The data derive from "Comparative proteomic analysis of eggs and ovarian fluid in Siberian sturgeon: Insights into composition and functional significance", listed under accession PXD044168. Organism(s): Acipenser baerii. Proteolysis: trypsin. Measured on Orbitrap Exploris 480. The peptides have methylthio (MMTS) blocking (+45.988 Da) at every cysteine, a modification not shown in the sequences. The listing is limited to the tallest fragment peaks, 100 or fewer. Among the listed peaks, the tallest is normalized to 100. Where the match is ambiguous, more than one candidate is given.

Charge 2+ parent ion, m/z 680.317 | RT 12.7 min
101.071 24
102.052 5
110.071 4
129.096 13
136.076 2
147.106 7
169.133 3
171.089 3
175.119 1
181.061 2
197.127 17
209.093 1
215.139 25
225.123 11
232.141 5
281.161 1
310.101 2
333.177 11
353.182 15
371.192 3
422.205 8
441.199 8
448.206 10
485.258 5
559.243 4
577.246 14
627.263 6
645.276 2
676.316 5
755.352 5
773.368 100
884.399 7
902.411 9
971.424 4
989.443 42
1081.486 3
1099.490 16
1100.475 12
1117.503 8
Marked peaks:
- 333.177: y(3)
- 448.206: y(4)
- 577.246: y(5)
- 676.316: y(6)
- 773.368: y(7)
- 902.411: y(8)
- 989.443: y(9)
- 1117.503: y(10)
- 371.192: b(3)
- 755.352: y(7)-18
- 884.399: y(8)-18
- 971.424: y(9)-18
- 1099.490: y(10)-18
- 1100.475: y(10)-17
- 225.123: b(2)-18
- 353.182: b(3)-18
- 441.199: b(4)-17
- 215.139: a(2)
- 169.133: int(PV-28)
- 197.127: int(PV)
- 627.263: int(PVEDGE)
- 101.071: Q immonium
Rank 1: ELQSEPVEDGEK
How sure: 0.99
Competing matches: none
Calculated monoisotopic mass: 1358.6202 Da | Share of listed intensity explained: 84% | Bonds covered: 8 of 11 | Source protein: alcohol dehydrogenase (NADP(+)) (EOD39_5497, A0A444UDV0) | Observed mass: 1358.619 Da | Order not shown by the fragments: E1-L2, G10-K12